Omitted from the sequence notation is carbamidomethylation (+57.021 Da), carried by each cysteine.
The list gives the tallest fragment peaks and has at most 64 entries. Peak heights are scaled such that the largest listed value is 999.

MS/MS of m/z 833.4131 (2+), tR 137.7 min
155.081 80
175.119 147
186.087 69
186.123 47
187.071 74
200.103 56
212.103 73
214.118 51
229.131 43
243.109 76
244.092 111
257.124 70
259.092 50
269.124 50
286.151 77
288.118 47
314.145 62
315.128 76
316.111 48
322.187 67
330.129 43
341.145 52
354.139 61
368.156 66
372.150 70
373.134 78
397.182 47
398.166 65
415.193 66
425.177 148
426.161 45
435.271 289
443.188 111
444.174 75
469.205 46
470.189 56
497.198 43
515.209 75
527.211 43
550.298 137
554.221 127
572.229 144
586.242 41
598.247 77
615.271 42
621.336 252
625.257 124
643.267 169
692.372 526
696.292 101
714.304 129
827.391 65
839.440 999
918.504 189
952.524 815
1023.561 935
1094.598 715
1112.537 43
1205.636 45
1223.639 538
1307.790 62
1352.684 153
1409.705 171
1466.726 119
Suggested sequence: AGAGGEEAALFAADLFR
ID confidence: 99%
Chemical formula: C74H112N20O24 | Share of listed intensity explained: 84% | Protein: Peptide chain release factor 1 (prfA, O67032) | Organism: Aquifex aeolicus | Observed mass: 1664.812 Da
Explained peaks: 175.119 = y1+, 186.087 = int(GAG), 187.071 = int(GE), 200.103 = b3+, 229.131 = a4+, 243.109 = int(GAGG), 244.092 = int(GGE), 257.124 = b4+, 259.092 = int(EE), 286.151 = a5+, 314.145 = b5+, 315.128 = int(AGGE), 316.111 = int(GEE), 322.187 = y2+, 330.129 = int(EEA), 373.134 = int(GGEE), 415.193 = a6+, 425.177 = b6-H2O+, 435.271 = y3+, 443.188 = b6+, 550.298 = y4+, 554.221 = b7-H2O+, 572.229 = b7+, 615.271 = a8+, 621.336 = y5+, 625.257 = b8-H2O+, 643.267 = b8+, 692.372 = y6+, 696.292 = b9-H2O+, 714.304 = b9+, 827.391 = b10+, 839.440 = y7+, 952.524 = y8+, 1023.561 = y9+, 1094.598 = y10+, 1205.636 = y11-H2O+, 1223.639 = y11+, 1352.684 = y12+, 1409.705 = y13+, 1466.726 = y14+

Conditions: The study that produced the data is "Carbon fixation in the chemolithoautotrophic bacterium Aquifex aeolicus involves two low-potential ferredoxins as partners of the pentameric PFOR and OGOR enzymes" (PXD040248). Derived from Aquifex aeolicus. Conditions of this sample: strain: VF5; material: cells; medium: SME mineral medium with thiosulfate under H2/CO2; time: late exponential phase; extract: total protein extract (5% SDS), S-Trap digestion. Proteins were proteolysed with trypsin. Data were collected with HCD fragmentation on Q Exactive.